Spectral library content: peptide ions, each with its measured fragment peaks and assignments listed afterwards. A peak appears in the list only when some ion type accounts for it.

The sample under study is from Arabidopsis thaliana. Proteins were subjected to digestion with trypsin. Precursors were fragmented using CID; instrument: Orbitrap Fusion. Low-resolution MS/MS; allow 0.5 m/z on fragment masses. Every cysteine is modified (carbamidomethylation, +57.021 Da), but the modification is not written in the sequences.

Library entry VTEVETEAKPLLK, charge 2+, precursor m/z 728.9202
1. 330.3  242 (b(3))
2. 470.3  432 (y(4))
3. 564.4  293 (y(10)^2)
4. 598.4  307 (y(5))
5. 629.0  408 (y(11)^2)
6. 659.4  544 (b(6))
7. 669.6  219 (y(6))
8. 679.4  465 (y(12)^2)
9. 720.0  999 (precursor-H2O^2)
10. 899.5  880 (y(8))
11. 1028.6  325 (y(9))
12. 1127.9  292 (y(10))
Confidence: 99%